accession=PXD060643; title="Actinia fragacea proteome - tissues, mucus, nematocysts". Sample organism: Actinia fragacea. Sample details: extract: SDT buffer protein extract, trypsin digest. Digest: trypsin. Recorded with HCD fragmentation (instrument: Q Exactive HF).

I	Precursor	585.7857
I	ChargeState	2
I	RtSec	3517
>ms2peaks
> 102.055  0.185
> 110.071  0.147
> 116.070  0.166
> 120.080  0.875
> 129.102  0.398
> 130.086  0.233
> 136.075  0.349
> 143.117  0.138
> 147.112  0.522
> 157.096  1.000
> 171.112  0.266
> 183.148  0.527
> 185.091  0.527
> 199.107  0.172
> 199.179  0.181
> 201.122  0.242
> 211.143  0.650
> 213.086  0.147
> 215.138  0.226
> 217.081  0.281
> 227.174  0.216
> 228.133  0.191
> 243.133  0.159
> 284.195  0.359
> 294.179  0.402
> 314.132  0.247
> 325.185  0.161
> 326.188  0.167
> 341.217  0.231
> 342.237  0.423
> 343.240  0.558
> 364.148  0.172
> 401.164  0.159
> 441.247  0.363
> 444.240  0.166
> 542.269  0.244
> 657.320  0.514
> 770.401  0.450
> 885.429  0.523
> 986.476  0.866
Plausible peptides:
  SPTDLSEFFK, probability 0.99
Modifications: none
Molecular formula: C54H79N11O18
Theoretical neutral mass: 1169.5605 Da
Bond coverage: 8 of 9
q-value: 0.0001
Protein match: Tripeptidyl-peptidase 1 (LOC116287345, A0A6P8HB33)
Position in protein: 251-260
Precursor neutral mass: 1169.557 Da
Order not fixed by the main ion series: S6-E7
Assigned peaks: 102.055 is imm. E | 120.080 is imm. F | 129.102 is y1-H2O | 130.086 is y1-NH3 | 147.112 is y1 | 157.096 is a2 | 171.112 is int(PT-CO) | 185.091 is b2 | 199.107 is int(PT) | 201.122 is int(LS) | 217.081 is int(TD) | 294.179 is y2 | 314.132 is int(PTD) | 364.148 is int(SEF) | 401.164 is b4 | 441.247 is y3 | 542.269 is y9 2+ | 657.320 is y5 | 770.401 is y6 | 885.429 is y7 | 986.476 is y8